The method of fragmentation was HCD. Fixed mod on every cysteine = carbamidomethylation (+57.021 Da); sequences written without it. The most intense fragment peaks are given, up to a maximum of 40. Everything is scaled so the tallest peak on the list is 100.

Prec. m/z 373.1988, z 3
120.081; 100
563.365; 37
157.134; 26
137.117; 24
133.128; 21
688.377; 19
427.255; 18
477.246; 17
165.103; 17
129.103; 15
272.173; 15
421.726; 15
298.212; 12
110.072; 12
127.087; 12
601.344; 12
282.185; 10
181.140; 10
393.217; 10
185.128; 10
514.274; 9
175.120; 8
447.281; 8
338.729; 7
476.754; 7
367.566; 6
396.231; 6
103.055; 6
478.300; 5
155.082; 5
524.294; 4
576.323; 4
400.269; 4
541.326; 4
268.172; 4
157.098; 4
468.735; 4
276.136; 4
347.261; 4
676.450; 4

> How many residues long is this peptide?
10 amino acid residues.

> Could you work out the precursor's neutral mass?
Taking the proton mass 1.00728 off the m/z and then multiplying by 3 gives 1116.575 Da.

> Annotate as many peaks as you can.
175.120: y1; 272.173: y2; 400.269: y3; 601.344: y5; 688.377: y6; 393.217: y7^2; 421.726: y8^2; 276.136: b2; 476.754: y9-H2O^2; 477.246: y9-NH3^2; 127.087: int. GP-CO; 155.082: int. GP; 120.081: imm(F)

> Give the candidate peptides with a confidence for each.
FQGPSSNKPR
Estimated probability: 99%

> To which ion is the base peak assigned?
It is imm(F) at m/z 120.081: the immonium ion of phenylalanine.